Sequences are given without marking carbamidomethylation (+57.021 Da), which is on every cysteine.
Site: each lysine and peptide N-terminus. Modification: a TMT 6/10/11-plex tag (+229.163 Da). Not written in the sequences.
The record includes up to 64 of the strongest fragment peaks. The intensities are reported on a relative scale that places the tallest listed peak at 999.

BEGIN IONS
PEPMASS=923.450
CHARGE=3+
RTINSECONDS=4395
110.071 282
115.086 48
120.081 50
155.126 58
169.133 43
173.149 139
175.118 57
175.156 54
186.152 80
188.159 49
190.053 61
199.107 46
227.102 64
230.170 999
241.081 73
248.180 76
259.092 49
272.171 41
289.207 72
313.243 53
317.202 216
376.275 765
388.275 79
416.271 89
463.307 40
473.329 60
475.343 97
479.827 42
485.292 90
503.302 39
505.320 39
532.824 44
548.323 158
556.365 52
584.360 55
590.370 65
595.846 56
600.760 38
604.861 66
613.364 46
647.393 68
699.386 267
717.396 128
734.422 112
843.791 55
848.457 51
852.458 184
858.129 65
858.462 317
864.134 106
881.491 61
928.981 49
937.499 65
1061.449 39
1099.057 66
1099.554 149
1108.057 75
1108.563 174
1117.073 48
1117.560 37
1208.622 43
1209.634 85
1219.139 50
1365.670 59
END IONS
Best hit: SVS(ph)VDIRRT(ph)PEEEFSVGDK
Probability correct: 85%
Alternatives: SVSVDIRRT(ph)PEEEFS(ph)VGDK 10%
The peaks do not settle the modification site.
Elemental formula: C107[13C]8H190N28[15N]2O44P2
From protein: Ankyrin repeat domain-containing protein 11 (ANKRD11, Q6UB99)
Location: 1790-1808
Taxon: Homo sapiens
Measured neutral mass: 2767.328 Da
Order not fixed by the main ion series: S3-T9, P10-E13, G17-D18
Annotation, taking the likeliest candidate: 120.081 is imm F | 230.170 is cleaved tag | 289.207 is a1 | 317.202 is b1 | 376.275 is y1 | 388.275 is a2 | 416.271 is b2 | 485.292 is b3-H3PO4 | 548.323 is y3 | 584.360 is b4-H3PO4 | 647.393 is y4 | 699.386 is b5-H3PO4 | 717.396 is y5-NH3 | 734.422 is y5 | 881.491 is y6 | 937.499 is y14-H3PO4++ | 1365.670 is y10

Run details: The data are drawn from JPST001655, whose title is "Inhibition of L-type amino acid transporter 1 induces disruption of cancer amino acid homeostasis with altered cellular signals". Taxonomy: Homo sapiens. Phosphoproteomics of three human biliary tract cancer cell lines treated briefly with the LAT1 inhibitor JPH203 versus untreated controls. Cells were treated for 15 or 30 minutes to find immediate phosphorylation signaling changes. Recorded for this sample: material: biliary tract cancer cells; strain: KKU-100; time: 15 min; extract: Fe(III)-IMAC phosphopeptide enrichment. The sample was digested using trypsin. The peptides were measured on Q Exactive.